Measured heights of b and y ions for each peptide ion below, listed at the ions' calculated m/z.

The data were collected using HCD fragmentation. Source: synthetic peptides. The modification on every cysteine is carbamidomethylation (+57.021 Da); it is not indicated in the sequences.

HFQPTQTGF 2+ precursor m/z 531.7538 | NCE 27
166.086 100 y_1
223.108 75 y_2
285.135 16 b_2
306.150 11 b_5^2
324.155 39 y_3
370.180 4 b_6^2
413.193 48 b_3
420.704 13 b_7^2
449.214 3 b_8^2
452.214 3 y_4
611.294 27 b_5
650.314 17 y_6
739.352 61 b_6
778.373 3 y_7
840.400 33 b_7
897.421 43 b_8

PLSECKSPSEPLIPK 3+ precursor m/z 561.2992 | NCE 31
147.113 14 y_1
211.144 33 b_2
244.166 100 y_2
284.197 6 y_5^2
298.176 6 b_3
357.250 6 y_3
401.692 8 b_7^2
427.219 7 b_4
440.761 28 y_8^2
484.277 7 y_9^2
493.734 1 b_9^2
548.324 2 y_10^2
558.255 9 b_10^2
567.386 19 y_5
587.249 5 b_5
606.782 12 b_11^2
628.339 8 y_11^2
663.324 21 b_12^2
692.861 5 y_12^2
696.429 3 y_6
715.344 12 b_6
719.866 9 b_13^2
736.377 57 y_13^2
783.461 7 y_7
792.919 23 y_14^2
802.376 6 b_7
880.514 21 y_8
967.546 10 y_9
1095.641 2 y_10
1115.504 5 b_10
1325.641 2 b_12

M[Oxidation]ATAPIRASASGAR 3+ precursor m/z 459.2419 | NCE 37
175.119 36 y_1
195.608 1 y_4^2
219.080 21 b_2
231.127 1 y_5^2
246.156 1 y_2
274.643 1 y_6^2
303.178 6 y_3
320.127 3 b_3
388.212 6 y_8^2
390.210 10 y_4
444.754 12 y_9^2
461.247 7 y_5
493.281 100 y_10^2
528.799 63 y_11^2
548.279 15 y_6
579.323 71 y_12^2
601.301 2 b_6
601.303 2 b_13^2
614.841 33 y_13^2
619.316 30 y_7

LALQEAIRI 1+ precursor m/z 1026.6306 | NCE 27
472.324 13 y_4
555.314 6 b_5
626.351 12 b_6
739.435 9 b_7
895.536 16 b_8
913.547 100 y_8

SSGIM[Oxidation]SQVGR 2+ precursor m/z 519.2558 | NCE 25
175.071 17 b_2
175.119 4 y_1
232.093 23 b_3
232.140 34 y_2
331.209 21 y_3
345.177 22 b_4
347.171 23 y_6^2
403.713 21 y_7^2
432.224 40 y_8^2
459.267 13 y_4
475.740 24 y_9^2
492.212 12 b_5
546.299 70 y_5
579.244 2 b_6
693.335 100 y_6
707.303 3 b_7
806.371 3 b_8
806.419 4 y_7
863.440 23 y_8
950.472 1 y_9

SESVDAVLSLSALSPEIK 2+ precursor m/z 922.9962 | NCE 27
147.113 9 y_1
217.082 18 b_2
260.197 13 y_2
304.114 18 b_3
389.239 3 y_3
403.182 4 b_4
486.292 91 y_4
518.209 11 b_5
573.324 62 y_5
589.246 20 b_6
686.408 20 y_6
688.315 22 b_7
757.445 28 y_7
801.399 11 b_8
844.477 67 y_8
888.431 5 b_9
957.562 38 y_9
1001.515 3 b_10
1044.594 88 y_10
1088.547 2 b_11
1157.678 100 y_11
1256.746 29 y_12
1272.668 4 b_13
1327.783 14 y_13
1359.700 4 b_14
1442.810 22 y_14
1541.879 2 y_15

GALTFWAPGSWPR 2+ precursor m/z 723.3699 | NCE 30
129.066 1 b_2
175.119 2 y_1
242.150 11 b_3
272.172 8 y_2
343.198 12 b_4
350.182 2 y_6^2
458.251 2 y_3
490.266 2 b_5
602.305 2 y_5
676.345 2 b_6
699.357 100 y_6
747.382 6 b_7
770.394 63 y_7
956.474 90 y_8
1103.542 42 y_9
1204.590 17 y_10

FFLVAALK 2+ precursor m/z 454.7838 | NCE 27
147.113 4 y_1
260.197 7 y_2
295.144 32 b_2
307.715 1 y_6^2
331.234 7 y_3
381.250 2 y_7^2
402.271 16 y_4
408.228 5 b_3
501.340 28 y_5
507.297 1 b_4
578.334 1 b_5
614.424 100 y_6
649.371 1 b_6
761.492 24 y_7